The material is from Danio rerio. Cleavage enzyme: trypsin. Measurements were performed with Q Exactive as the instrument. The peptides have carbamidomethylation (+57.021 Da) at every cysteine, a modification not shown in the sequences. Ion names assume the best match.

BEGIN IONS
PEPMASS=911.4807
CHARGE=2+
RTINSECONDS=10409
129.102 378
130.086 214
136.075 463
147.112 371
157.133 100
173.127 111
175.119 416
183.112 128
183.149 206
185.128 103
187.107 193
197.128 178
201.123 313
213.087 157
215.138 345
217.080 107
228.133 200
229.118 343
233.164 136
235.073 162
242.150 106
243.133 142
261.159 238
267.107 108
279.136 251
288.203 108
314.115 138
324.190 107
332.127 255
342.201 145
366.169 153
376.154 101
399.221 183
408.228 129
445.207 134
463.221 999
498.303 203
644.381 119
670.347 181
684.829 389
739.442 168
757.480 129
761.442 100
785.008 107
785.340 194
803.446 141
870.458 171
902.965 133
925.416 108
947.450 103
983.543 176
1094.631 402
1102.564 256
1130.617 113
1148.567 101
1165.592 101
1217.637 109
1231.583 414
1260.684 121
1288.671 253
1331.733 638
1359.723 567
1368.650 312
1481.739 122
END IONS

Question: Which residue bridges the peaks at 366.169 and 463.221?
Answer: The spacing comes out at 97.052. That corresponds to proline (P), residue mass 97.053.

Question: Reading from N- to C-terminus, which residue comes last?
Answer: L/I, that is, leucine or isoleucine.

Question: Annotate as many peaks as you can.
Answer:
* 279.136 = y2 +M(ox)I
* 366.169 = y3 +S
* 463.221 = y4 +P
* 498.303 = b4
* 670.347 = b6 +GD
* 870.458 = b8 +VT
* 983.543 = b9 +L
* 1130.617 = b10 +F
* 1217.637 = b11 +S
* 1288.671 = b12 +A
* 1359.723 = b13 +A
* 215.138 = y2-CH4SO
* 399.221 = y4-CH4SO
* 445.207 = y4-H2O
* 1260.684 = a12
* 1331.733 = a13
* 902.965 = precursor-NH3++
* 314.115 = PSM(ox)-H2O internal
* 332.127 = PSM(ox) internal

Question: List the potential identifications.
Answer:
1. LRIDGDVTLFSAAPSM(ox)I, good, 90%

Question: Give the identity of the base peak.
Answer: The peak at m/z 463.221 is the ion y4, which here means the last 4 residues (PSMI), charge 1+.

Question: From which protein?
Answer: Galectin (lgals3a, A0AB13A476), residues 352 to 368.

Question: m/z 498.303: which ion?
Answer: m/z 498.303 is identified as b4, representing the first 4 residues (LRID), charge 1+.

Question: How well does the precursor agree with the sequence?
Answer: The m/z calculates to 911.4744, so the error is +6.9 ppm.